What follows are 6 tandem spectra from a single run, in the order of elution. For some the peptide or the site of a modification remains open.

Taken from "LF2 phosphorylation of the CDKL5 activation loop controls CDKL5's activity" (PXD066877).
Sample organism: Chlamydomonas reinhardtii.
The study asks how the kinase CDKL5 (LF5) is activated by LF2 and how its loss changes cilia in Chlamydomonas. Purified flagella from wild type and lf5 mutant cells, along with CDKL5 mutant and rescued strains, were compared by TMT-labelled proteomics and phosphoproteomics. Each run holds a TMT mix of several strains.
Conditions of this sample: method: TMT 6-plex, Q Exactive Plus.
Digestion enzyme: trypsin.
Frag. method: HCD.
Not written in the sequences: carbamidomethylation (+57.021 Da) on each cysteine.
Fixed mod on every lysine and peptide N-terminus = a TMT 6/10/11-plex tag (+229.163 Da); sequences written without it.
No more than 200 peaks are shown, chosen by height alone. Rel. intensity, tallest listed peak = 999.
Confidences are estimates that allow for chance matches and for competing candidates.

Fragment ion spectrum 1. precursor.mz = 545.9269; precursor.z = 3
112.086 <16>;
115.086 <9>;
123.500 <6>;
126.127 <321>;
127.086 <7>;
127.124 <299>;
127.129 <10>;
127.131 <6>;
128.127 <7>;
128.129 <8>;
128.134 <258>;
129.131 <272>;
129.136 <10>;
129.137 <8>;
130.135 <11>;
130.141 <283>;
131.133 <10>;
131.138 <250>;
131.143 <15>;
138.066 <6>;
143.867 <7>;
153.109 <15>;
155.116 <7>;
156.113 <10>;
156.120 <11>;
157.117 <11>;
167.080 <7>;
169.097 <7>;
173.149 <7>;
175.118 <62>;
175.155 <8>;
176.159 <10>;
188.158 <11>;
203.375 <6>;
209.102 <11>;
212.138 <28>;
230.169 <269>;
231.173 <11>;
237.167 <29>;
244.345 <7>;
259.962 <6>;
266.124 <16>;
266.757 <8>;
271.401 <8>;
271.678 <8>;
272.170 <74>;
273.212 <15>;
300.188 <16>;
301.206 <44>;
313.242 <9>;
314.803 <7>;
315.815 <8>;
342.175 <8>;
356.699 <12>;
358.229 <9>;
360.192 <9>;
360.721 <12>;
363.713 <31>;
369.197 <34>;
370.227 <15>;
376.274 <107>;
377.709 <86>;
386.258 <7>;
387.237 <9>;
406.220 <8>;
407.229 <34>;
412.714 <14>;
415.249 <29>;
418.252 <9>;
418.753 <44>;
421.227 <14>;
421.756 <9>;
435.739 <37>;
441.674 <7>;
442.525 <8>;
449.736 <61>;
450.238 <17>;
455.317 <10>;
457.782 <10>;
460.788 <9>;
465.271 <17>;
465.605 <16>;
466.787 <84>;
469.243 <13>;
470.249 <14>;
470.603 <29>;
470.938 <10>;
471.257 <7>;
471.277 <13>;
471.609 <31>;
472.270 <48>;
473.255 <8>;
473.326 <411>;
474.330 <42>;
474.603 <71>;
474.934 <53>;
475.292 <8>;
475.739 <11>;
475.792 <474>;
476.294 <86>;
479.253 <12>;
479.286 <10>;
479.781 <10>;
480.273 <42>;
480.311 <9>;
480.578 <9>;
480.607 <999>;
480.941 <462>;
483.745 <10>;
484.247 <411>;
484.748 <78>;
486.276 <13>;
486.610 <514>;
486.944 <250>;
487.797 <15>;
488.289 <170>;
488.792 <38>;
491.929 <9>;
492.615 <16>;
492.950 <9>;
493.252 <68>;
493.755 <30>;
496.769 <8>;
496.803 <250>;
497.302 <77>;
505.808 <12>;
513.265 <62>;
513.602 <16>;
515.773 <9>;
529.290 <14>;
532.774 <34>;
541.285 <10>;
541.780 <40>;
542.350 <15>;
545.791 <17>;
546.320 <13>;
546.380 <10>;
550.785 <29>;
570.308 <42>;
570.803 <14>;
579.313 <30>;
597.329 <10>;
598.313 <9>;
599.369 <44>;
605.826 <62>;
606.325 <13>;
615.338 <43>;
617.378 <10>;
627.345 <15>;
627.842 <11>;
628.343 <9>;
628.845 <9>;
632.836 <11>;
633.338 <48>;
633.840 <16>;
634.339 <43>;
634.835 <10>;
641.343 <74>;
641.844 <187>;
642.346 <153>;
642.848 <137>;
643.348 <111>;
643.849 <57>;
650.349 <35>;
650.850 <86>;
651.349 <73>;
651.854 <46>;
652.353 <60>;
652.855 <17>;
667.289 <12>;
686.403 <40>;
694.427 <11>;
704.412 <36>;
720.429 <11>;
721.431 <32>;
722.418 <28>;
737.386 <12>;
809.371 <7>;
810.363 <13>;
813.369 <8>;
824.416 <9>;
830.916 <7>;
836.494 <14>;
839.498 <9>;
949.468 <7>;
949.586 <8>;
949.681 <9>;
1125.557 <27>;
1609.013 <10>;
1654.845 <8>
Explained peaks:
  376.274 y1
  473.326 y2
  237.167 y2²⁺
  301.206 b1
  358.229 b2
  415.249 b3
  472.270 b4
  529.290 b5
  455.317 y2-H2O
  542.350 y3-H3PO4
  271.678 y3-H3PO4²⁺
  599.369 y4-H3PO4
  300.188 y4-H3PO4²⁺
  686.403 y5-H3PO4
  421.756 y6-H3PO4²⁺
  598.313 b6-H3PO4
  377.709 b7-H3PO4²⁺
  421.227 b8-H3PO4²⁺
  449.736 b9-H3PO4²⁺
  273.212 a1
  513.265 precursor-H3PO4³⁺
  112.086 immonium R-NH3
  230.169 tag ion
  126.127 reporter ion
  127.124 reporter ion
  127.129 reporter ion
  127.131 reporter ion
  128.127 reporter ion
  128.129 reporter ion
  128.134 reporter ion
  129.131 reporter ion
  129.136 reporter ion
  129.137 reporter ion
  130.135 reporter ion
  130.141 reporter ion
  131.133 reporter ion
  131.138 reporter ion
  131.143 reporter ion
  231.173 tag ion+i
  450.238 b9-H3PO4²⁺+i
  474.330 y2+i
  513.602 precursor-H3PO4³⁺+i
Peptide candidates:
#1 AGGGGS(ph)RSGS(ph)PK | 95%
Bonds covered: 7 of 11
Organism: Chlamydomonas reinhardtii

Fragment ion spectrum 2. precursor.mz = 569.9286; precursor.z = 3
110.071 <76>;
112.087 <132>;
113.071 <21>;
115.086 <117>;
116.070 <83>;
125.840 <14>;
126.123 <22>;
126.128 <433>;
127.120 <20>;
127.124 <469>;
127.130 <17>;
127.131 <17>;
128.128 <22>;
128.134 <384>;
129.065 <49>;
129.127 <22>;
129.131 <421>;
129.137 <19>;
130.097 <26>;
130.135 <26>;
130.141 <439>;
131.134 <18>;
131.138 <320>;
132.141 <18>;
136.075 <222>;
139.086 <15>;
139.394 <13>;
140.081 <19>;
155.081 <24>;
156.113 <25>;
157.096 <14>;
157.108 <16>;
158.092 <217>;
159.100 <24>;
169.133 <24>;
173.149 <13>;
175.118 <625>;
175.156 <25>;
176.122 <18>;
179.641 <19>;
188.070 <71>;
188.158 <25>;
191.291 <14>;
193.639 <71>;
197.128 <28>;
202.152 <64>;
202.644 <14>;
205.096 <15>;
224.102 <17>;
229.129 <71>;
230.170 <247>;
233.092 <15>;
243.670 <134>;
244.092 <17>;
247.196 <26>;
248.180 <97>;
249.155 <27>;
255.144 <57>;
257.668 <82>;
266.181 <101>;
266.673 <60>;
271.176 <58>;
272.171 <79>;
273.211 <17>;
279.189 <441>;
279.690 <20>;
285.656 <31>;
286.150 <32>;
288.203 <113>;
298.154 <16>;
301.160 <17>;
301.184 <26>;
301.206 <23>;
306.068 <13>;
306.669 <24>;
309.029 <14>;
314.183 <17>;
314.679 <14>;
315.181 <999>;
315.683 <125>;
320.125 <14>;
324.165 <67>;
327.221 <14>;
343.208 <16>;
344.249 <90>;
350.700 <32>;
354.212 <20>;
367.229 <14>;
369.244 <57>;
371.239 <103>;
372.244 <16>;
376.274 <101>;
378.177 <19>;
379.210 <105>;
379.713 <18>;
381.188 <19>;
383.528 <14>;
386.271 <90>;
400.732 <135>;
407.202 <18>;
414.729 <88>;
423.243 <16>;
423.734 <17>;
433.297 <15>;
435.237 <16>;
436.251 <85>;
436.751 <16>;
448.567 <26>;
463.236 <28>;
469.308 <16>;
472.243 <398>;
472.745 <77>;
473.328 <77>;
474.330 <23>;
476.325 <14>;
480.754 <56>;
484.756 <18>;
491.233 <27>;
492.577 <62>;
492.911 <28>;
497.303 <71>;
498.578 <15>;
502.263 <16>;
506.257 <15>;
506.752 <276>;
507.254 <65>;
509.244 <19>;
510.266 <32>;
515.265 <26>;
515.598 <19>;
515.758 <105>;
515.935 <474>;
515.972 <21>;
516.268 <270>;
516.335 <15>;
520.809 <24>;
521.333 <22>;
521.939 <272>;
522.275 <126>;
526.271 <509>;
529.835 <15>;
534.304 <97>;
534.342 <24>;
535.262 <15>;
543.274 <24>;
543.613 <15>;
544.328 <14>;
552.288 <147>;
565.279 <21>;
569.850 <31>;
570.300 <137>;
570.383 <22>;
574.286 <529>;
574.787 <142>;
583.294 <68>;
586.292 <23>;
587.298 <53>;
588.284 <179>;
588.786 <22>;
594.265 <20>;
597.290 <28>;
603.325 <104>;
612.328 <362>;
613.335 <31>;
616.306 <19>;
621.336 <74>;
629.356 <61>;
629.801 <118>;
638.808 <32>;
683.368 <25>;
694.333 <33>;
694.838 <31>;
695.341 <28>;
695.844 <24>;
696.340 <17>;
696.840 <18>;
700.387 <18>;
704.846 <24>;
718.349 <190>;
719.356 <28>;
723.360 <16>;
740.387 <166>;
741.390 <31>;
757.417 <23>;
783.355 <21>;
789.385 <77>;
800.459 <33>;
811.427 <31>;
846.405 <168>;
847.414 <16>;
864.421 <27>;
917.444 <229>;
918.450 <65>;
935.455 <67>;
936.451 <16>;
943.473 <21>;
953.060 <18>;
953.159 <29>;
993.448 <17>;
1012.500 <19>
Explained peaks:
  175.118 y1
  288.203 y2
  435.237 y3
  386.271 b1
  193.639 b1²⁺
  257.668 b2²⁺
  629.356 b3
  315.181 b3²⁺
  700.387 b4
  350.700 b4²⁺
  757.417 b5
  379.210 b5²⁺
  414.729 b6²⁺
  943.473 b7
  472.243 b7²⁺
  157.108 y1-H2O
  158.092 y1-NH3
  271.176 y2-NH3
  371.239 y3-CH4SO
  534.304 y4-CH4SO
  497.303 b2-NH3
  249.155 b2-NH3²⁺
  612.328 b3-NH3
  306.669 b3-NH3²⁺
  683.368 b4-NH3
  740.387 b5-NH3
  811.427 b6-NH3
  463.236 b7-H2O²⁺
  1012.500 b8-H3PO4
  506.752 b8-H3PO4²⁺
  588.284 b9-H3PO4²⁺
  718.349 b11-H3PO4²⁺
  129.065 int AG
  244.092 int QD
  112.087 immonium R-NH3
  136.075 immonium Y
  230.170 tag ion
  126.123 reporter ion
  126.128 reporter ion
  127.120 reporter ion
  127.124 reporter ion
  127.130 reporter ion
  127.131 reporter ion
  128.128 reporter ion
  128.134 reporter ion
  129.127 reporter ion
  129.131 reporter ion
  129.137 reporter ion
  130.135 reporter ion
  130.141 reporter ion
  131.134 reporter ion
  131.138 reporter ion
  132.141 reporter ion+i
  176.122 y1+i
  315.683 b3²⁺+i
  372.244 y3-CH4SO+i
  379.713 b5²⁺+i
  472.745 b7²⁺+i
  507.254 b8-H3PO4²⁺+i
  588.786 b9-H3PO4²⁺+i
  613.335 b3-NH3+i
  741.390 b5-NH3+i
Peptide candidates:
#1 RQDAGADS(ph)YM(ox)LR | 95%
Bonds covered: 10 of 11
Organism: Chlamydomonas reinhardtii

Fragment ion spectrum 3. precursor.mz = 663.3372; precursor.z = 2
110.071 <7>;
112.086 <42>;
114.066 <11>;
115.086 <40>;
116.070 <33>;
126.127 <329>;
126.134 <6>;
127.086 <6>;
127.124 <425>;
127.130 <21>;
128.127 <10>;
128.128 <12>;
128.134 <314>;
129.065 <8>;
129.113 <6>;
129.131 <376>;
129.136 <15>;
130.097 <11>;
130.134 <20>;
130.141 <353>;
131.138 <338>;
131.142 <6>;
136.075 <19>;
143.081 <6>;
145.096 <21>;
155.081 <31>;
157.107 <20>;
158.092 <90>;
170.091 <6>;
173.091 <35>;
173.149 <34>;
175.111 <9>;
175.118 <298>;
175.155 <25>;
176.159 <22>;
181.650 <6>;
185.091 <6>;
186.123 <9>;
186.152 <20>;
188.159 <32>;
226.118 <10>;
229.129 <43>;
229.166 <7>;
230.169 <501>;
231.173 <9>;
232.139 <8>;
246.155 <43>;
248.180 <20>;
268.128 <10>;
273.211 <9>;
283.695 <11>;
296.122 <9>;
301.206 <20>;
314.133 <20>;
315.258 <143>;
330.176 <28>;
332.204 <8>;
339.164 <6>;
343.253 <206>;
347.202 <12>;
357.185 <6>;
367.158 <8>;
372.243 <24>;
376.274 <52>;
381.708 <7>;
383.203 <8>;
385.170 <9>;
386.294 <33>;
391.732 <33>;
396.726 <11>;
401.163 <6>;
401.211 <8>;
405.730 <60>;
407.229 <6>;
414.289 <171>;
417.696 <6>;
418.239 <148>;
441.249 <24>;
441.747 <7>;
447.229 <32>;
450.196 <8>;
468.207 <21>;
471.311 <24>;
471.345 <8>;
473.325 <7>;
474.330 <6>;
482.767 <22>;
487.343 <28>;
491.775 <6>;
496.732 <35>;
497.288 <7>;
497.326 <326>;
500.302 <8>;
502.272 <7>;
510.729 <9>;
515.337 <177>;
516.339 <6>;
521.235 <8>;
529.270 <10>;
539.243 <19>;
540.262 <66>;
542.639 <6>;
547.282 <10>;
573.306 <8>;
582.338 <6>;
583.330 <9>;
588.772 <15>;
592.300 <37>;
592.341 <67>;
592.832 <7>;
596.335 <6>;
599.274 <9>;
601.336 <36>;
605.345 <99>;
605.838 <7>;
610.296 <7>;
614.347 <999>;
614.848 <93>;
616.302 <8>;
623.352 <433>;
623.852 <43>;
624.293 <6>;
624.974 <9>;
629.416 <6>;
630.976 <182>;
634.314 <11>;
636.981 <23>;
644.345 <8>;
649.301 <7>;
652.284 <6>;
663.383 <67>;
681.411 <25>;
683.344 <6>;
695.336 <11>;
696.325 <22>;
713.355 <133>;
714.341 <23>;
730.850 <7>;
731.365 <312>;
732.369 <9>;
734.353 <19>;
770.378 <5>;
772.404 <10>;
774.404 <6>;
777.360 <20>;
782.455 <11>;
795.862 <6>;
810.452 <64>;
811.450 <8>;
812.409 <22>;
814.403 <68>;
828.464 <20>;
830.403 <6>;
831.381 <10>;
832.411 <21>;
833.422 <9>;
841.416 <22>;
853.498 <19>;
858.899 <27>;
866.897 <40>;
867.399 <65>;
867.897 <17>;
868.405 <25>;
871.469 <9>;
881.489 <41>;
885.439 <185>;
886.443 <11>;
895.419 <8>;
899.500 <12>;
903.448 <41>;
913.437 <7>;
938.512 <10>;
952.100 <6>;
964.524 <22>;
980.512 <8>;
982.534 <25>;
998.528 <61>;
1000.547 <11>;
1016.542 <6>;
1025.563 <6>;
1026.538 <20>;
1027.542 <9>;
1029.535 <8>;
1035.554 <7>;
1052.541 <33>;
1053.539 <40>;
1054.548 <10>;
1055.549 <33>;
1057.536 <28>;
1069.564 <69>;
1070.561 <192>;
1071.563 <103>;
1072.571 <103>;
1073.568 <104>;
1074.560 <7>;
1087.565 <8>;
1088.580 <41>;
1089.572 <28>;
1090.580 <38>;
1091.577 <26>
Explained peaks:
  175.118 y1
  246.155 y2
  347.202 y3
  418.239 y4
  547.282 y5
  634.314 y6
  731.365 y7
  343.253 b1
  414.289 b2
  157.107 y1-H2O
  158.092 y1-NH3
  229.129 y2-NH3
  330.176 y3-NH3
  401.211 y4-NH3
  529.270 y5-H2O
  616.302 y6-H2O
  713.355 y7-H2O
  714.341 y7-NH3
  357.185 y7-H2O²⁺
  814.403 y8-H3PO4
  885.439 y9-H3PO4
  497.326 b3-H3PO4
  681.411 b5-H3PO4
  810.452 b6-H3PO4
  881.489 b7-H3PO4
  982.534 b8-H3PO4
  315.258 a1
  386.294 a2
  614.347 precursor-H3PO4²⁺
  145.096 int AT-CO
  155.081 int AT-H2O
  173.091 int AT
  185.091 int PS
  296.122 int PSE-H2O
  314.133 int PSE
  385.170 int PSEA
  112.086 immonium R-NH3
  129.113 immonium R
  230.169 tag ion
  126.127 reporter ion
  126.134 reporter ion
  127.124 reporter ion
  127.130 reporter ion
  128.127 reporter ion
  128.128 reporter ion
  128.134 reporter ion
  129.131 reporter ion
  129.136 reporter ion
  130.134 reporter ion
  130.141 reporter ion
  131.138 reporter ion
  131.142 reporter ion
  231.173 tag ion+i
  614.848 precursor-H3PO4²⁺+i
  732.369 y7+i
  811.450 b6-H3PO4+i
  886.443 y9-H3PO4+i
Peptide candidates:
#1 LAT(ph)PSEATAR | 98%
Bonds covered: 9 of 9
Organism: Chlamydomonas reinhardtii

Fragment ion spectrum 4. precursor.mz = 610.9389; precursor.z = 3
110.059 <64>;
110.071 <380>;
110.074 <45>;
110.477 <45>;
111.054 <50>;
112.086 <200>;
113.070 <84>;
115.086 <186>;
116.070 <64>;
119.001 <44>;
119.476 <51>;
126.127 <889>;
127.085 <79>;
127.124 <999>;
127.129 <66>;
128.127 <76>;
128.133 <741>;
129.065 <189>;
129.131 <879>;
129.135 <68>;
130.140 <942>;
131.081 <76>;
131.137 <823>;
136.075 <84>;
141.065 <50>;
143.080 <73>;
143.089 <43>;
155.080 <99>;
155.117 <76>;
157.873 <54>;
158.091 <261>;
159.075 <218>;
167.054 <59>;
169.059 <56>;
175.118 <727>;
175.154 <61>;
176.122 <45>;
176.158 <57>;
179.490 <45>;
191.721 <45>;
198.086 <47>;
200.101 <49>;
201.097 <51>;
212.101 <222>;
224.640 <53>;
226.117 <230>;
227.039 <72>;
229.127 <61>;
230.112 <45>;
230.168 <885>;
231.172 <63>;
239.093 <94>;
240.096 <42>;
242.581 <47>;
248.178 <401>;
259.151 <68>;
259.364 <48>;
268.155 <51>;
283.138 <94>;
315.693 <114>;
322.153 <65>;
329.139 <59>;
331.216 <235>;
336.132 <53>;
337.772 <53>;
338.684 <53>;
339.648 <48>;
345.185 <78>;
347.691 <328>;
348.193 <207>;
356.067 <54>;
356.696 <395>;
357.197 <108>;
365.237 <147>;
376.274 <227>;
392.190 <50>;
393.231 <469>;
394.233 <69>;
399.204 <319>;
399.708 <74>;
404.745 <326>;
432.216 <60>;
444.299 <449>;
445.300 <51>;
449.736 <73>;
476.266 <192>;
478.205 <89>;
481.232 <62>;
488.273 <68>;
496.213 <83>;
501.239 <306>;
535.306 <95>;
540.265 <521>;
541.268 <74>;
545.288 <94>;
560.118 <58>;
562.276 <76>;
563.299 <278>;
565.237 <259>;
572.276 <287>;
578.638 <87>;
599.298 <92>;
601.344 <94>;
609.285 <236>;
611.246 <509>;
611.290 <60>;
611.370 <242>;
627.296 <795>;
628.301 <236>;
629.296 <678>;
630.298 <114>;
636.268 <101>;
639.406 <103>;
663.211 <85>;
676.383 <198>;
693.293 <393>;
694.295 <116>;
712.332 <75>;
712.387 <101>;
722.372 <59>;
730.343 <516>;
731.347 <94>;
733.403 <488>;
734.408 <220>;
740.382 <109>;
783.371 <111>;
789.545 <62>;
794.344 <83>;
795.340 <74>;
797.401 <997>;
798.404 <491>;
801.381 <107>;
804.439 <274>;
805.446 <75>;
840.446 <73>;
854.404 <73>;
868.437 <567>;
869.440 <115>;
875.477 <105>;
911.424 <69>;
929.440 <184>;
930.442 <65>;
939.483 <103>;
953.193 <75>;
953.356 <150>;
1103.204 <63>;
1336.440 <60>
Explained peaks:
  175.118 y1
  322.153 y2
  496.213 y4
  663.211 y5
  393.231 b1
  540.265 b2
  627.296 b3
  740.382 b4
  797.401 b5
  868.437 b6
  939.483 b7
  158.091 y1-NH3
  345.185 y3-CH4SO
  432.216 y4-CH4SO
  478.205 y4-H2O
  565.237 y5-H3PO4
  636.268 y6-H3PO4
  693.293 y7-H3PO4
  794.344 y8-H3PO4
  476.266 b2-CH4SO
  563.299 b3-CH4SO
  609.285 b3-H2O
  676.383 b4-CH4SO
  722.372 b4-H2O
  733.403 b5-CH4SO
  804.439 b6-CH4SO
  875.477 b7-CH4SO
  365.237 a1
  599.298 a3
  712.387 a4
  840.446 a6
  200.101 int GAA
  212.101 int ATG-H2O
  230.112 int ATG
  112.086 immonium R-NH3
  136.075 immonium Y
  230.168 tag ion
  126.127 reporter ion
  127.124 reporter ion
  127.129 reporter ion
  128.127 reporter ion
  128.133 reporter ion
  129.131 reporter ion
  129.135 reporter ion
  130.140 reporter ion
  131.137 reporter ion
  176.122 y1+i
  231.172 tag ion+i
  394.233 b1+i
  541.268 b2+i
  628.301 b3+i
  694.295 y7-H3PO4+i
  734.408 b5-CH4SO+i
  798.404 b5+i
  805.446 b6-CH4SO+i
  869.440 b6+i
Peptide candidates:
#1 YM(ox)SIGAATGAS(ph)SSM(ox)R | 50%
#2 YM(ox)SIGAATGASSS(ph)M(ox)R | 30%
#3 YM(ox)SIGAATGASS(ph)SM(ox)R | 20%
The site of the modification is ambiguous.
Organism: Chlamydomonas reinhardtii

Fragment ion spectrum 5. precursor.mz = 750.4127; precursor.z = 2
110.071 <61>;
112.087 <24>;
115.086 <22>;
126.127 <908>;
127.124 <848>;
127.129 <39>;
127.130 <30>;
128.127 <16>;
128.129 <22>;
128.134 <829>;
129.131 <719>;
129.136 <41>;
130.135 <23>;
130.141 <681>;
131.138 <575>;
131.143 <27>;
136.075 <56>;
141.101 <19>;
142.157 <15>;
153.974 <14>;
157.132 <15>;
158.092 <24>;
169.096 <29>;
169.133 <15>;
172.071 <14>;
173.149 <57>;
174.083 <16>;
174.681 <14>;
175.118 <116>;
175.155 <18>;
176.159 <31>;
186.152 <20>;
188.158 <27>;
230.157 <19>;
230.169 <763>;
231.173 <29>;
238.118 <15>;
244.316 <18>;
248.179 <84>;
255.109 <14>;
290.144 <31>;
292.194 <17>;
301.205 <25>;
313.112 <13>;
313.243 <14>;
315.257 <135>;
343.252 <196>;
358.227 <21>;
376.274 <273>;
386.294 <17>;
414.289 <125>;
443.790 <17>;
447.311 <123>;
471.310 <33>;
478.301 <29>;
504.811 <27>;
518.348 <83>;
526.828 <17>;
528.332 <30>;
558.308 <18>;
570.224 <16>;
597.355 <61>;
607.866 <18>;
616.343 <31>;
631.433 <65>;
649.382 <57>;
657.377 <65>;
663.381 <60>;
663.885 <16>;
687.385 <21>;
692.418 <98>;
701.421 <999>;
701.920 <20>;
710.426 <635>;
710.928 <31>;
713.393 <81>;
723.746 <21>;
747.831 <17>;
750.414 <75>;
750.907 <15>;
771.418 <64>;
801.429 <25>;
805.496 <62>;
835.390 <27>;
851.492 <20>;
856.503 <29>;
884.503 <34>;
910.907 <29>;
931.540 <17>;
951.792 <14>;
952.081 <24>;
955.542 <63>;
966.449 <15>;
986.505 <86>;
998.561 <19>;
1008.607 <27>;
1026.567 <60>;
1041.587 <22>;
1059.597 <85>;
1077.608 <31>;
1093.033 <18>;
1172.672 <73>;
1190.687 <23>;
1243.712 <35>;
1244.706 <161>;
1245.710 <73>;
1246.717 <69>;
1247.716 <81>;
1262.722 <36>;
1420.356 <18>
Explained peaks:
  376.274 y1
  447.311 y2
  518.348 y3
  631.433 y4
  805.496 y6
  343.252 b1
  414.289 b2
  471.310 b3
  528.332 b4
  931.540 y8-H3PO4
  1059.597 y10-H3PO4
  597.355 b5-H3PO4
  771.418 b7-H3PO4
  884.503 b8-H3PO4
  955.542 b9-H3PO4
  1026.567 b10-H3PO4
  315.257 a1
  386.294 a2
  701.421 precursor-H3PO4²⁺
  750.414 precursor²⁺
  230.169 tag ion
  126.127 reporter ion
  127.124 reporter ion
  127.129 reporter ion
  127.130 reporter ion
  128.127 reporter ion
  128.129 reporter ion
  128.134 reporter ion
  129.131 reporter ion
  129.136 reporter ion
  130.135 reporter ion
  130.141 reporter ion
  131.138 reporter ion
  131.143 reporter ion
  231.173 tag ion+i
  701.920 precursor-H3PO4²⁺+i
Peptide candidates:
#1 LAGGS(ph)SSLAAK | 95%
Bonds covered: 9 of 10
Organism: Chlamydomonas reinhardtii

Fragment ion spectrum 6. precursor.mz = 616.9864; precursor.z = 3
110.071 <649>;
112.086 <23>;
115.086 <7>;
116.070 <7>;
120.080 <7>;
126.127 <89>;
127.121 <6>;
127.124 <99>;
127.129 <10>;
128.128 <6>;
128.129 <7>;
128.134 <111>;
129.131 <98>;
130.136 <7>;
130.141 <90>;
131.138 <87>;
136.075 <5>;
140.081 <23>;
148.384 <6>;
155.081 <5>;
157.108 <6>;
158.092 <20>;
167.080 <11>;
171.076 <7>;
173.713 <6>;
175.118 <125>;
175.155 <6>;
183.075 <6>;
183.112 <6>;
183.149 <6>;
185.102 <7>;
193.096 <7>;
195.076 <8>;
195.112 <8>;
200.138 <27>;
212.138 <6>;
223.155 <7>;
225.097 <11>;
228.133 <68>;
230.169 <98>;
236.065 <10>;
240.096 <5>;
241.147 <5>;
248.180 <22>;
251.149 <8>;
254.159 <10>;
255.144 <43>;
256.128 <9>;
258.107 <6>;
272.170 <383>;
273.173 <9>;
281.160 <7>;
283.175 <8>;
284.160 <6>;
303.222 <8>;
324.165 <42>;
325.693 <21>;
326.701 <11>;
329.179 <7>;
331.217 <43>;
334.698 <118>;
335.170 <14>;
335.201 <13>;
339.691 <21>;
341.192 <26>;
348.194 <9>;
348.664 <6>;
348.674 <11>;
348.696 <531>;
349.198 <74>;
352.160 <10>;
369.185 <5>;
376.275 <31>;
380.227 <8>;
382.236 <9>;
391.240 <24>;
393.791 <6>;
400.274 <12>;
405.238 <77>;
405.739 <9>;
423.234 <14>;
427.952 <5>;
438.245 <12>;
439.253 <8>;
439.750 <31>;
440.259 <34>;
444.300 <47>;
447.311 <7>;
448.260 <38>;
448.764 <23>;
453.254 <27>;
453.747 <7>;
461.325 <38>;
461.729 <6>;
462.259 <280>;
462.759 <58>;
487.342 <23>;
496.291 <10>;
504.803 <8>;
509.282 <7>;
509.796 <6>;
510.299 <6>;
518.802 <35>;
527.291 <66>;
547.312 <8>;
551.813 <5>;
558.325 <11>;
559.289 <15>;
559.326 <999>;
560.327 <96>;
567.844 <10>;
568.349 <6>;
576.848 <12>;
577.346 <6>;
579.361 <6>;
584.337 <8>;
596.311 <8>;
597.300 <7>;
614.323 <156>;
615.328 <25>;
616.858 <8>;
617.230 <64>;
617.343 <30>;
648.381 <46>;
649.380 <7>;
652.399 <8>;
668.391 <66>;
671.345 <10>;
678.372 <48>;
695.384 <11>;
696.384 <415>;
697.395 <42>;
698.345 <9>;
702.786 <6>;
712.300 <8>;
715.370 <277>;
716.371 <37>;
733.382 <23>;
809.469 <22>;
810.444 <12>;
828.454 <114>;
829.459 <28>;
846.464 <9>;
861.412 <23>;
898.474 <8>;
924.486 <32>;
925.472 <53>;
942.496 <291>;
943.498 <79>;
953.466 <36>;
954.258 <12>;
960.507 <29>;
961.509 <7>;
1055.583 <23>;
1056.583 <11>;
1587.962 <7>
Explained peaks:
  175.118 y1
  272.170 y2
  712.300 y6
  331.217 b1
  444.300 b2
  559.326 b3
  696.384 b4
  348.696 b4²⁺
  809.469 b5
  405.238 b5²⁺
  462.259 b6²⁺
  518.802 b7²⁺
  157.108 y1-H2O
  158.092 y1-NH3
  254.159 y2-H2O
  255.144 y2-NH3
  341.192 y3-H3PO4
  440.259 y4-H3PO4
  527.291 y5-H3PO4
  614.323 y6-H3PO4
  715.370 y7-H3PO4
  828.454 y8-H3PO4
  942.496 y9-H3PO4
  1055.583 y10-H3PO4
  678.372 b4-H2O
  339.691 b4-H2O²⁺
  453.254 b6-H2O²⁺
  453.747 b6-NH3²⁺
  509.796 b7-H2O²⁺
  303.222 a1
  668.391 a4
  200.138 int IN-CO
  223.155 int HI-CO
  228.133 int IN
  251.149 int HI
  329.179 int NLT
  110.071 immonium H
  112.086 immonium R-NH3
  230.169 tag ion
  126.127 reporter ion
  127.121 reporter ion
  127.124 reporter ion
  127.129 reporter ion
  128.128 reporter ion
  128.129 reporter ion
  128.134 reporter ion
  129.131 reporter ion
  130.136 reporter ion
  130.141 reporter ion
  131.138 reporter ion
  273.173 y2+i
  349.198 b4²⁺+i
  405.739 b5²⁺+i
  462.759 b6²⁺+i
  510.299 b7-H2O²⁺+i
  560.327 b3+i
  615.328 y6-H3PO4+i
  716.371 y7-H3PO4+i
  829.459 y8-H3PO4+i
  943.498 y9-H3PO4+i
  1056.583 y10-H3PO4+i
Peptide candidates:
#1 TLDHINLTSSVS(ph)PR | 98%
Bonds covered: 10 of 13
Organism: Chlamydomonas reinhardtii